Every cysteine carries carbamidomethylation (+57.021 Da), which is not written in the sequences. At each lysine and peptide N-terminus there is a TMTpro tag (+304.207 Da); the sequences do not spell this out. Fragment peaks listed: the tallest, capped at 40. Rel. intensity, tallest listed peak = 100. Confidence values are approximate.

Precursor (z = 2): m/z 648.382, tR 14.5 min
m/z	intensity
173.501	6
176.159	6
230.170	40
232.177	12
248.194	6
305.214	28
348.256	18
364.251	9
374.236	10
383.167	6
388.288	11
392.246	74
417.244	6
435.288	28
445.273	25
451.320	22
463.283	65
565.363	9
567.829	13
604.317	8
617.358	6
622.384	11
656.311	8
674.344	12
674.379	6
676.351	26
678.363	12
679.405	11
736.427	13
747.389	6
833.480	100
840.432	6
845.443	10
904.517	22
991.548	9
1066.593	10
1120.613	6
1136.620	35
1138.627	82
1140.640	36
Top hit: SAPGGGNK (very high, 99%)
Monoisotopic mass: 1294.7490 Da
Matched intensity: 54%
Backbone bonds with an ion: 7 of 7
Precursor neutral mass: 1294.749 Da
Residues the ladder does not order: none
Peak labels: y6 at 833.48, b1 at 392.25, b2 at 463.28, tag ion at 305.21, a2 at 435.29, b2-H2O at 445.27, y1 at 451.32, y7 at 904.52, y5 at 736.43, y4 at 679.41, y3 at 622.38, b7 at 845.44, a1 at 364.25, y2 at 565.36, b4 at 617.36, y6 2+ at 417.24, b5 at 674.38, int. PGGGN at 383.17

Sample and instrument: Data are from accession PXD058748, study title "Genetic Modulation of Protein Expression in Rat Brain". The sample comes from Rattus norvegicus. Sample conditions: material: whole brain. Proteolysis: trypsin. The measurements used Orbitrap Fusion as the mass spectrometer and HCD for fragmentation.